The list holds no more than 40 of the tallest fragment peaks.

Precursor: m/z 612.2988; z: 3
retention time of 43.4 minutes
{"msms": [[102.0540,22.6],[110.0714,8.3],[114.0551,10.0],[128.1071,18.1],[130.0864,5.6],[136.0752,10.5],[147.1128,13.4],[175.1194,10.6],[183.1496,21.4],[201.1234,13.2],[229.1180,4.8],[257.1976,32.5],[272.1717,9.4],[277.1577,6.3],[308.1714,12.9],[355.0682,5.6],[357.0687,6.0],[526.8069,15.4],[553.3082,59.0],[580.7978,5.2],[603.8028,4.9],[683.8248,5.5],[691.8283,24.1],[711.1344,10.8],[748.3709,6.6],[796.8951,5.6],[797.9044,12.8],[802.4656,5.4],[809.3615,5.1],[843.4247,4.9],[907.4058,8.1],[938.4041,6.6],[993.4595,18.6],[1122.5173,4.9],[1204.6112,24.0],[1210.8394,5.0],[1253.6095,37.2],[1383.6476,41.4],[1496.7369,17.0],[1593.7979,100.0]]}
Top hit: [Acetyl]-AEPIEGEQEEKPPPSR [good]
Precursor error: +0.1 ppm; Explained intensity: 28%; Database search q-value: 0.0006; Measured neutral mass: 1833.875 Da
Ions assigned:
m/z 175.12: y1
m/z 553.31: y5
m/z 277.16: y5^2
m/z 1253.61: y11
m/z 691.83: y12^2
m/z 748.37: y13^2
m/z 796.90: y14^2
m/z 114.06: b1
m/z 102.05: immonium E

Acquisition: Species sampled: Drosophila melanogaster. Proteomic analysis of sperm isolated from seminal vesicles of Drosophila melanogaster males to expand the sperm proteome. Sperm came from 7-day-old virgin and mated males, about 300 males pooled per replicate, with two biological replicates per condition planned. Sample conditions: strain: w1118; material: sperm from seminal vesicles; time: 7 days old; medium: cornmeal medium. The enzyme used for digestion was trypsin. MS/MS acquired on Q Exactive.